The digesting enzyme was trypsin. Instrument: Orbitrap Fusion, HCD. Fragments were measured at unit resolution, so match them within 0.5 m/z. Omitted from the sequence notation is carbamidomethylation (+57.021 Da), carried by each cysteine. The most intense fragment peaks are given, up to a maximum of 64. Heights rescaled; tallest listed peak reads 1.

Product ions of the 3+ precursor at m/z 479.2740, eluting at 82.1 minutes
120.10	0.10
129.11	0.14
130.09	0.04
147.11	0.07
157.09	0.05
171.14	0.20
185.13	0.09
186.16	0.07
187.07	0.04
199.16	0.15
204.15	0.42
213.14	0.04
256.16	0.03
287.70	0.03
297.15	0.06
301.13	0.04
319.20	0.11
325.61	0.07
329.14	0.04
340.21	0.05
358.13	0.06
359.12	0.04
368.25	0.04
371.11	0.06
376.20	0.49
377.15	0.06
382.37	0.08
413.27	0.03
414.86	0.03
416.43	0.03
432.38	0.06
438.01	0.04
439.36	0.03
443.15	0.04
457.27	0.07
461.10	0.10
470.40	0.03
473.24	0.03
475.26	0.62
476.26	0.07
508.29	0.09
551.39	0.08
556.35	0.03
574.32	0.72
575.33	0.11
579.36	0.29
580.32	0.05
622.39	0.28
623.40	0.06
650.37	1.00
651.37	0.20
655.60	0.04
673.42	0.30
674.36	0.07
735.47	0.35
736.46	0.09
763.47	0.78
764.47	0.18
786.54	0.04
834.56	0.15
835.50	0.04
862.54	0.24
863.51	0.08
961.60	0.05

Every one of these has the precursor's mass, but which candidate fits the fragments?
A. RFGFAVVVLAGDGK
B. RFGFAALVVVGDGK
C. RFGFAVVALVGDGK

B
The matched b and y ions number 6 for A, 17 for B and 8 for C.

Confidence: firm, 99%
Peak annotations:
| m/z | ion |
|---|---|
| 650.37 | b6 |
| 763.47 | b7 |
| 574.32 | y6 |
| 475.26 | y5 |
| 376.20 | y4 |
| 204.15 | y2 |
| 673.42 | y7 |
| 579.36 | b5 |
| 622.39 | a6 |
| 862.54 | b8 |
| 651.37 | b6 13C |
| 764.47 | b7 13C |
| 834.56 | a8 |
| 129.11 | a1 or y1-H2O |
| 575.33 | y6 13C |
| 319.20 | y3 |
| 120.10 | F immonium |
| 508.29 | b4 |
| 863.51 | b8 13C |
| 382.37 | b7 2+ |
| 147.11 | y1 |
| 476.26 | y5 13C |
| 457.27 | y5-H2O |
| 674.36 | y7 13C |
| 377.15 | y4 13C |
| 580.32 | b5 13C |
| 961.60 | b9 |
| 786.54 | y8 |
| 301.13 | y3-H2O |
| 556.35 | y6-H2O |
| 287.70 | y6 2+ |